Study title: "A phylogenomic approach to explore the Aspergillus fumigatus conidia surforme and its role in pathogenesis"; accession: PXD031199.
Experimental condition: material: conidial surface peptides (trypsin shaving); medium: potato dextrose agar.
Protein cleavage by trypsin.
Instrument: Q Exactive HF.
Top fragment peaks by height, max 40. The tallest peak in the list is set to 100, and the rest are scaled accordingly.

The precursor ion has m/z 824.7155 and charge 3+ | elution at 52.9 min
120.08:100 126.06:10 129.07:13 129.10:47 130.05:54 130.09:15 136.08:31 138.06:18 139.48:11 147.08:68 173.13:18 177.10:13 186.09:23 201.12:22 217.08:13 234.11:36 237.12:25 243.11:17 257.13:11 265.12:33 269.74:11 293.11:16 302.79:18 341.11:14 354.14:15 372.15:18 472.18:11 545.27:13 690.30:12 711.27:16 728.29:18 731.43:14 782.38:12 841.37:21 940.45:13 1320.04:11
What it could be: {"AANDGGNQIVSGFATVTYEGGQTSQ": "high, 90%"}
Modified residues: none; Chemical formula: C103H158N30O41; Precursor mass error: +1.9 ppm; Neutral mass: 2471.125 Da
Fragment assignments:
120.08 100 immonium F
126.06 10 unassigned
129.07 13 y1-H2O+
129.10 47 unassigned
130.05 54 y1-NH3+
130.09 15 unassigned
136.08 31 immonium Y
138.06 18 unassigned
139.48 11 unassigned
147.08 68 y1+
173.13 18 int(TV-CO)
177.10 13 unassigned
186.09 23 int(AN)
201.12 22 int(TV)
217.08 13 y2-NH3+
234.11 36 y2+
237.12 25 int(TY-CO)
243.11 17 int(NQ)
257.13 11 b3+
265.12 33 int(TY)
269.74 11 unassigned
293.11 16 int(YE)
302.79 18 unassigned
341.11 14 unassigned
354.14 15 b4-H2O+
372.15 18 b4+
472.18 11 unassigned
545.27 13 unassigned
690.30 12 unassigned
711.27 16 b8-NH3+
728.29 18 b8+
731.43 14 unassigned
782.38 12 unassigned
841.37 21 b9+
940.45 13 b10+
1320.04 11 unassigned